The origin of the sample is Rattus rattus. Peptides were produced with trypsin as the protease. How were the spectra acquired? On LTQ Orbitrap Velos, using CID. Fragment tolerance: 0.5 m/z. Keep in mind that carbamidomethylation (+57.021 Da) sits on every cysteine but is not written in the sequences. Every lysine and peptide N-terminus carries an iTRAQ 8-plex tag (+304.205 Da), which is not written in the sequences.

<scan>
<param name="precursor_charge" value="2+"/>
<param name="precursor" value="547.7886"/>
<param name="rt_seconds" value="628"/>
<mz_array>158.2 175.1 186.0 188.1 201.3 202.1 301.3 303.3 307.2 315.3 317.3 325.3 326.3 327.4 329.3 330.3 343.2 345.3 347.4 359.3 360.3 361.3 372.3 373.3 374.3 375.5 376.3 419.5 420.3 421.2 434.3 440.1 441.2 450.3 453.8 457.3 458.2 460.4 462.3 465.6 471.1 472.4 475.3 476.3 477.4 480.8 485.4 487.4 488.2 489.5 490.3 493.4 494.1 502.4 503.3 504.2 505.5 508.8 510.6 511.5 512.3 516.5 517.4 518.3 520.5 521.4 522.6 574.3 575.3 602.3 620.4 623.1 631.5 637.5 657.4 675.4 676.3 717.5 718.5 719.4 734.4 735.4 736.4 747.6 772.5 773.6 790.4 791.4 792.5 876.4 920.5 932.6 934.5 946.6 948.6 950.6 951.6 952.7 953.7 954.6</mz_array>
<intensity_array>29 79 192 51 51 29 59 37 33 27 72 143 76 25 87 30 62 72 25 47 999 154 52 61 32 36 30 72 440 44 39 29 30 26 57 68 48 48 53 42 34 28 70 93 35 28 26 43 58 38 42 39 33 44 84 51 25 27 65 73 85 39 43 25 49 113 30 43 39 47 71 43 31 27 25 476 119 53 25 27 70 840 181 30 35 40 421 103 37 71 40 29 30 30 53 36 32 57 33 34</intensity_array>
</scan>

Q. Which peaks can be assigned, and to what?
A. 175.1 = y1 | 329.3 = y6-H2O++ | 343.2 = y3-NH3 | 360.3 = y3 | 361.3 = y3 iso1 | 420.3 = b1 | 421.2 = b1 iso1 | 457.3 = y4-H2O | 475.3 = y4 | 493.4 = a2 | 503.3 = b2-H2O | 521.4 = b2 | 574.3 = y5 | 620.4 = b3 | 675.4 = y6 | 676.3 = y6 iso1 | 735.4 = b4 | 736.4 = b4 iso1 | 920.5 = b6

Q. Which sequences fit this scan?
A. DTVDGQR (confidence 0.99)

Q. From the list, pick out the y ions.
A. y1, y3, y4, y5 and y6.

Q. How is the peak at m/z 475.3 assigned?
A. The peak at m/z 475.3 comes from y4, that is, the last 4 residues (DGQR), charge 1+.